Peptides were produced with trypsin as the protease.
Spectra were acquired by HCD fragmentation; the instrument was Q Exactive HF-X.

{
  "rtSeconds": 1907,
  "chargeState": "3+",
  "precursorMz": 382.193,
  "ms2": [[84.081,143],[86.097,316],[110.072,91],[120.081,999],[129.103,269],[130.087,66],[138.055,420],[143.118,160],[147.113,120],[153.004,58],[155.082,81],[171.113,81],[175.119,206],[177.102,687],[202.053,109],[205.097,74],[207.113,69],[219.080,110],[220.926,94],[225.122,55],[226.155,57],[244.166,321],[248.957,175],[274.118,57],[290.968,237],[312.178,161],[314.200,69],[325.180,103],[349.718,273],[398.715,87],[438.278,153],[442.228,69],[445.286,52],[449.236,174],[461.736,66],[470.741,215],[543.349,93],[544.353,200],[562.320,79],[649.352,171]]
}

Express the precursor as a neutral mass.
Take the m/z, subtract 1.00728, multiply what remains by 3, and you get 1143.557 Da.

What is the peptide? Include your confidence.
GFGSFSLHHR
How sure: confident, 99%

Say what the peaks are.
Imm-F 120.081, a2 177.102, Imm-L/I 86.097, y8(2+) 470.741, y1 175.119, y3 449.236, y5 649.352, y2 312.178, y5(2+) 325.180, Imm-H 110.072, y6(2+) 398.715, y4 562.320, b2 205.097, y7(2+) 442.228, y8-H2O(2+) 461.736, y3(2+) 225.122